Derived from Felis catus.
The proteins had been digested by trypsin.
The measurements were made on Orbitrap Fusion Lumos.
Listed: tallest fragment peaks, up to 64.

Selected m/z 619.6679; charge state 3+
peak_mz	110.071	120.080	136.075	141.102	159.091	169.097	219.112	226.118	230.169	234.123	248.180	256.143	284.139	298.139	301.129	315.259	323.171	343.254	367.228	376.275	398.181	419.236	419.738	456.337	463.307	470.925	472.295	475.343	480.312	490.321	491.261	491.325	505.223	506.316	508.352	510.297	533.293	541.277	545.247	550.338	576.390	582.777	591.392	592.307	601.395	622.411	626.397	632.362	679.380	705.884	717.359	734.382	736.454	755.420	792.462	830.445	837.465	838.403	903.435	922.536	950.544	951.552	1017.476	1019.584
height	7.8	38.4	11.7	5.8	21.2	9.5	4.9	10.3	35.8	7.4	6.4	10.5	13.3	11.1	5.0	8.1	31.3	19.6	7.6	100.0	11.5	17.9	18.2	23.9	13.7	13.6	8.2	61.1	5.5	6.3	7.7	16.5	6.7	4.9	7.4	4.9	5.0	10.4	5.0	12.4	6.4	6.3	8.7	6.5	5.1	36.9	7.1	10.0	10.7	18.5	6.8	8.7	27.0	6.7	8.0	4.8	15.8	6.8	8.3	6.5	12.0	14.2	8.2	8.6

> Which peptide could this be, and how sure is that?
FAPPQPAEPWNFVK[+229.1629]
Confidence: 0.99
Alternative assignments: n/a

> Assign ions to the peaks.
mz,ion
120.080,immonium F
159.091,immonium W
219.112,b2
230.169,cleaved tag
298.139,internal PAE
323.171,internal PPQ
376.275,y1
398.181,internal PWN
475.343,y2
491.261,internal PPQPA
510.297,y6^2
541.277,b5
545.247,internal PWNF
622.411,y3
736.454,y4
838.403,b8
922.536,y5
1019.584,y6

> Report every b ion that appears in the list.
b2, b5 and b8.

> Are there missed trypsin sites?
No missed cleavages.

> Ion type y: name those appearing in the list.
y1, y2, y3, y4, y5 and y6.

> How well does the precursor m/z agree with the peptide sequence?
m/z (calc) = 619.6681; error = -0.3 ppm.